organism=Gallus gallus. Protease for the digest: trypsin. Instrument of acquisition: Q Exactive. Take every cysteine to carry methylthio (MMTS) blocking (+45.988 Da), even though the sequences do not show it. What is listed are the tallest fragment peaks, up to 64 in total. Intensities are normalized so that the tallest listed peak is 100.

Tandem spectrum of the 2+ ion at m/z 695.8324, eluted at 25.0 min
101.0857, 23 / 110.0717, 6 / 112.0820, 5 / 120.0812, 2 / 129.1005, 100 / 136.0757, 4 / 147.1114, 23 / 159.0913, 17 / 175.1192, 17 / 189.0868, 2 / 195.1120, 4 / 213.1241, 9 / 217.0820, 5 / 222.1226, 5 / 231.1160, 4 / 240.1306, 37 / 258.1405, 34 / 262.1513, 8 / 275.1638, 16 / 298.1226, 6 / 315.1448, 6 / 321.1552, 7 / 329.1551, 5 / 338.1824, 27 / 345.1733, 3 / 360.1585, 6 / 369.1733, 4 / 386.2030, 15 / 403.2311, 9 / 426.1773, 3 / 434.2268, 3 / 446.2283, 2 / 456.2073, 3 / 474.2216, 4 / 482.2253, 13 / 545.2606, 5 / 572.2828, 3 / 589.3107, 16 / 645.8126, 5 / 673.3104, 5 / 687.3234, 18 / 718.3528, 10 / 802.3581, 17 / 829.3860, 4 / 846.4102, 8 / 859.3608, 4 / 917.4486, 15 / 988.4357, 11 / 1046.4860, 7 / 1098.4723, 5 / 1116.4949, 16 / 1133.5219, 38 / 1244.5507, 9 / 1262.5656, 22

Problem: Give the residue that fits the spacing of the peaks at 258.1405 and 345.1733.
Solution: Subtraction gives 87.0328, which matches the residue mass of serine (S) (87.0320).

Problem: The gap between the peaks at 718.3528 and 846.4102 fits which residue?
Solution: Subtraction gives 128.0574, which matches the residue mass of glutamine (Q) (128.0586).

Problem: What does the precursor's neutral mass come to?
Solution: By the relation M = (m/z − 1.00728) × 2, M is 1389.650 Da.

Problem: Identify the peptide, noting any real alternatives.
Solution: KESEAQEWQQK - firm, 99%

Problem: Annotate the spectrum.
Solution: 129.1005 -> y1-H2O, 147.1114 -> y1, 159.0913 -> imm W, 189.0868 -> internal ES-CO, 217.0820 -> internal ES, 240.1306 -> b2-H2O, 258.1405 -> b2, 315.1448 -> internal WQ, 345.1733 -> b3, 386.2030 -> y3-NH3, 403.2311 -> y3, 456.2073 -> b4-H2O, 474.2216 -> b4, 545.2606 -> b5, 572.2828 -> y4-NH3, 589.3107 -> y4, 673.3104 -> b6, 687.3234 -> prec-NH3++, 718.3528 -> y5, 802.3581 -> b7, 829.3860 -> y6-NH3, 846.4102 -> y6, 917.4486 -> y7, 988.4357 -> b8, 1046.4860 -> y8, 1098.4723 -> b9-H2O, 1116.4949 -> b9, 1133.5219 -> y9, 1244.5507 -> b10, 1262.5656 -> y10

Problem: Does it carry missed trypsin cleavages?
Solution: 1; cleavage was missed after K1.

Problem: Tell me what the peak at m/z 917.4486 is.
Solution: m/z 917.4486 is due to y7, that is, the last 7 residues (AQEWQQK), charge 1+.

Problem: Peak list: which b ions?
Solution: b2, b3, b4, b5, b6, b7, b8, b9 and b10.